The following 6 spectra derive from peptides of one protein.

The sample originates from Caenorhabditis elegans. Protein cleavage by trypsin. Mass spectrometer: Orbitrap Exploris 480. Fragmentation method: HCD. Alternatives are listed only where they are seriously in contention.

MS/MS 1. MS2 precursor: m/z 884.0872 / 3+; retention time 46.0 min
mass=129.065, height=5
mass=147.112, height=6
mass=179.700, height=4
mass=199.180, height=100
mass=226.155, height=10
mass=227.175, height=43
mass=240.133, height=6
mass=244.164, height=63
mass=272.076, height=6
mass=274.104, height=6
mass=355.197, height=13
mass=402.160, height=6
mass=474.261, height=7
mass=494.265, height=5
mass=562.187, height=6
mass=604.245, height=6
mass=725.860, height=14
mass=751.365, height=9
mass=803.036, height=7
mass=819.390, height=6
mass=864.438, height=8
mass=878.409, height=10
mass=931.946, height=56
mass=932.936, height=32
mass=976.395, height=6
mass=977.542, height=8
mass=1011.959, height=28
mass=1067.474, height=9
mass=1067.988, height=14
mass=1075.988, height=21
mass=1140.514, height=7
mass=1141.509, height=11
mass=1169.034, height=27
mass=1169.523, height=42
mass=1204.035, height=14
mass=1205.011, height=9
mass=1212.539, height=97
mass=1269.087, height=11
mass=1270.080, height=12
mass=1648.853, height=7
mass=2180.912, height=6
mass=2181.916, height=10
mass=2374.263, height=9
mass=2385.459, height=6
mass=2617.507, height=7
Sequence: LLSGEQC[Carbamidomethyl]PEWSRDDILNYTEPK (confidence 99%)
Fragment assignments: 147.112 (y(1)) | 199.180 (a(2)) | 226.155 (y(2)-H2O) | 227.175 (b(2)) | 244.164 (y(2)) | 274.104 (SGE internal) | 355.197 (y(3)-H2O) | 402.160 (SGEQ internal) | 474.261 (y(4)) | 725.860 (y(12)^2+) | 751.365 (y(6)) | 864.438 (y(7)) | 878.409 (precursor-NH3^3+) | 931.946 (y(15)^2+) | 977.542 (y(8)) | 1011.959 (y(16)^2+) | 1067.474 (y(17)-NH3^2+) | 1075.988 (y(17)^2+) | 1140.514 (y(18)^2+) | 1169.034 (y(19)^2+) | 1204.035 (b(20)^2+) | 1212.539 (y(20)^2+) | 1269.087 (y(21)^2+)

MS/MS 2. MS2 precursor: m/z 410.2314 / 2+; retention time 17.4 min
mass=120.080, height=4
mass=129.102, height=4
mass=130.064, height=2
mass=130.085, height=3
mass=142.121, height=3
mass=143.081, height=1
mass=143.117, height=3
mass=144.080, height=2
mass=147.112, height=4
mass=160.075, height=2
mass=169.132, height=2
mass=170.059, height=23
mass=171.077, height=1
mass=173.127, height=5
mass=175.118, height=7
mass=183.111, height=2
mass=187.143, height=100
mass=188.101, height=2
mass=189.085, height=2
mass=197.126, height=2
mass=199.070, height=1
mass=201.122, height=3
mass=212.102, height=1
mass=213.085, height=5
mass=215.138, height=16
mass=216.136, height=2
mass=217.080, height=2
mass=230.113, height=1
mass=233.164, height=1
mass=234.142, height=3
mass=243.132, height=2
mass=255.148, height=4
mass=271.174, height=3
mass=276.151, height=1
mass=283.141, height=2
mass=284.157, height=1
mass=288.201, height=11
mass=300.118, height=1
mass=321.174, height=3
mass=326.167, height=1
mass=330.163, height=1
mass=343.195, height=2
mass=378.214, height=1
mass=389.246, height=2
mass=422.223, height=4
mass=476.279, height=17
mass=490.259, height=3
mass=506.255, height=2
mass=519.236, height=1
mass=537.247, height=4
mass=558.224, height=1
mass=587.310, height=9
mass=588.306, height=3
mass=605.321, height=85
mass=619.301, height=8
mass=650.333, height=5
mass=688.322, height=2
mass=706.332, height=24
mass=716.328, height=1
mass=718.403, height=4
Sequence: TIESTIR (confidence 99%)
Fragment assignments: 171.077 (ST-H2O internal) | 175.118 (y(1)) | 187.143 (a(2)) | 189.085 (ST internal) | 197.126 (b(2)-H2O) | 199.070 (ES-H2O internal) | 215.138 (b(2)) | 217.080 (ES internal) | 243.132 (IE internal) | 271.174 (y(2)-NH3) | 288.201 (y(2)) | 326.167 (b(3)-H2O) | 330.163 (IES internal) | 389.246 (y(3)) | 476.279 (y(4)) | 587.310 (y(5)-H2O) | 605.321 (y(5)) | 718.403 (y(6))

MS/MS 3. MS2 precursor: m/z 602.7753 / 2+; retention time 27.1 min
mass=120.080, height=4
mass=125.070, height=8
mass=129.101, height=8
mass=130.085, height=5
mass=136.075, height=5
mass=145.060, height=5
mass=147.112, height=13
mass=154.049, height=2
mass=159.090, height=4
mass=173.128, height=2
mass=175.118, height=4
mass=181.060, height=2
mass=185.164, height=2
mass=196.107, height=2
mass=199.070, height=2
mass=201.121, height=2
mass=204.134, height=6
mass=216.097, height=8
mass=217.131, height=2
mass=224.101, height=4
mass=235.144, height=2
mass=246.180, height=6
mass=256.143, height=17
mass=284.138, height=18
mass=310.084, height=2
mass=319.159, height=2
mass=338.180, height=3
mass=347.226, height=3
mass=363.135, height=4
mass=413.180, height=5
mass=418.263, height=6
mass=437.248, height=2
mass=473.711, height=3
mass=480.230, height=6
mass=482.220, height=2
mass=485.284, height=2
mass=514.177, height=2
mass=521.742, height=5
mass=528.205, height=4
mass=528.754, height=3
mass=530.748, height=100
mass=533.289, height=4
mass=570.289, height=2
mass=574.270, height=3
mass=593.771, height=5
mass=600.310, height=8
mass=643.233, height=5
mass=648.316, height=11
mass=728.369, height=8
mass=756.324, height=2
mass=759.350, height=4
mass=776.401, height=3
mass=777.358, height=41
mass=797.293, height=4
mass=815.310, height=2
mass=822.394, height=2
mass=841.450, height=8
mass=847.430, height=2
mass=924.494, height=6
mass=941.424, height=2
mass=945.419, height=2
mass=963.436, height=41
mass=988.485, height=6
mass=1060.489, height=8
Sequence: GSPWEDDATVK (confidence 99%)
Fragment assignments: 129.101 (y(1)-H2O) | 130.085 (y(1)-NH3) | 145.060 (b(2)) | 147.112 (y(1)) | 159.090 (immonium W) | 173.128 (TV-CO internal) | 201.121 (TV internal) | 224.101 (b(3)-H2O) | 246.180 (y(2)) | 256.143 (PW-CO internal) | 284.138 (PW internal) | 347.226 (y(3)) | 413.180 (PWE internal) | 418.263 (y(4)) | 473.711 (y(8)-NH3^2+) | 482.220 (y(8)^2+) | 521.742 (y(9)-H2O^2+) | 528.205 (PWED internal) | 530.748 (y(9)^2+) | 533.289 (y(5)) | 593.771 (precursor-H2O^2+) | 643.233 (PWEDD internal) | 648.316 (y(6)) | 759.350 (y(7)-H2O) | 777.358 (y(7)) | 945.419 (y(8)-H2O) | 963.436 (y(8)) | 1060.489 (y(9))

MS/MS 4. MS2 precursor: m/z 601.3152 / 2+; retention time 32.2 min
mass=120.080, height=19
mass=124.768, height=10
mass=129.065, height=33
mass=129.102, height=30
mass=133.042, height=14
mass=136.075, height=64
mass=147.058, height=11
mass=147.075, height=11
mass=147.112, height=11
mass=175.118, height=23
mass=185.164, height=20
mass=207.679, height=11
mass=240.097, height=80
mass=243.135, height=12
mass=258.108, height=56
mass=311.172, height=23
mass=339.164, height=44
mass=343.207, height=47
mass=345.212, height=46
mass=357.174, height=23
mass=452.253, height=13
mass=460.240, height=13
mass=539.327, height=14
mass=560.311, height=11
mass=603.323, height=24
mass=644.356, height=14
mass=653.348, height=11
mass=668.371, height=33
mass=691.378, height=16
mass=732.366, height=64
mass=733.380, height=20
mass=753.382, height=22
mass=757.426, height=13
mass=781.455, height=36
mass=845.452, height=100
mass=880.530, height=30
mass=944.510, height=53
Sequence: EQVLEM[Oxidation]LPAR (confidence 99%)
Fragment assignments: 175.118 (y(1)) | 240.097 (b(2)-H2O) | 243.135 (LE internal) | 258.108 (b(2)) | 339.164 (b(3)-H2O) | 343.207 (y(3)) | 357.174 (b(3)) | 452.253 (b(4)-H2O) | 539.327 (y(5)-CH4SO) | 603.323 (y(5)) | 668.371 (y(6)-CH4SO) | 732.366 (y(6)) | 781.455 (y(7)-CH4SO) | 845.452 (y(7)) | 944.510 (y(8))

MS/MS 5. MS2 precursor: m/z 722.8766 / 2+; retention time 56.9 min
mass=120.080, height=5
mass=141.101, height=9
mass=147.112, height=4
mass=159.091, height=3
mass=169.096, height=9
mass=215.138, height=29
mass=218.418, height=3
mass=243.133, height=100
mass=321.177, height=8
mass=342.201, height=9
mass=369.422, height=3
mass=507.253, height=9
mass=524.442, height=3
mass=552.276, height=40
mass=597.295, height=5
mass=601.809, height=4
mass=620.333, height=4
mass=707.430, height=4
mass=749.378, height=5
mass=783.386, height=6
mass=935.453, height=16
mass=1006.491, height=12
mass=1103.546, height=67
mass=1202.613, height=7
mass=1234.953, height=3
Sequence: LEVPAWELWSSK (confidence 99%)
Fragment assignments: 141.101 (PA-CO internal) | 147.112 (y(1)) | 159.091 (immonium W) | 169.096 (PA internal) | 215.138 (a(2)) | 243.133 (b(2)) | 321.177 (y(3)) | 342.201 (b(3)) | 507.253 (y(4)) | 552.276 (y(9)^2+) | 597.295 (PAWEL internal) | 601.809 (y(10)^2+) | 620.333 (y(5)) | 749.378 (y(6)) | 935.453 (y(7)) | 1006.491 (y(8)) | 1103.546 (y(9)) | 1202.613 (y(10))

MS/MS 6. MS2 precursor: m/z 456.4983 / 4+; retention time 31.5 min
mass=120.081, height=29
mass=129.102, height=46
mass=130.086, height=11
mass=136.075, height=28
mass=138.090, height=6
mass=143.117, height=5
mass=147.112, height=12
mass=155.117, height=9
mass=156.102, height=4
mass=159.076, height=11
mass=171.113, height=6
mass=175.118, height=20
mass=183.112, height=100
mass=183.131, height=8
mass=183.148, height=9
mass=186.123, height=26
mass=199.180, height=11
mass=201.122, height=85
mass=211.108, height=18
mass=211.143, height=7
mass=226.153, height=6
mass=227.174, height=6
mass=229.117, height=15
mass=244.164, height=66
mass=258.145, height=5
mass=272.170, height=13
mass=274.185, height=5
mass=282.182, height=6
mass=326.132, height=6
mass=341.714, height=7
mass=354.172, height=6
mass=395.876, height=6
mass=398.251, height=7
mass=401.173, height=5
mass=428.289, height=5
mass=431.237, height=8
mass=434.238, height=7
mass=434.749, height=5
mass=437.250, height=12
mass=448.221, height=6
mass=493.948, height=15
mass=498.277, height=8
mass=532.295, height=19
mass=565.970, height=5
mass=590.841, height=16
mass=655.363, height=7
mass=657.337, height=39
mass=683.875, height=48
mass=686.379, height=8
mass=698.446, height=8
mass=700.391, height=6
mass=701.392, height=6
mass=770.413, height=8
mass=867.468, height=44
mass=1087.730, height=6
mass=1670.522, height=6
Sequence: EVDLGEGKKPIGYYVR (confidence 99%)
Fragment assignments: 136.075 (immonium Y) | 143.117 (LG-CO internal) | 171.113 (LG internal) | 175.118 (y(1)) | 183.148 (PI-CO internal) | 186.123 (GK internal) | 201.122 (a(2)) | 211.108 (b(2)-H2O) | 211.143 (PI internal) | 226.153 (KP internal) | 229.117 (b(2)) | 274.185 (y(2)) | 326.132 (b(3)-H2O) | 434.238 (y(7)^2+) | 437.250 (y(3)) | 493.948 (y(13)^3+) | 532.295 (y(14)^3+) | 590.841 (y(10)^2+) | 655.363 (y(11)^2+) | 657.337 (y(5)) | 683.875 (y(12)^2+) | 770.413 (y(6)) | 867.468 (y(7))

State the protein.
E3 ubiquitin-protein ligase hecd-1 (hecd-1, V6CLA2).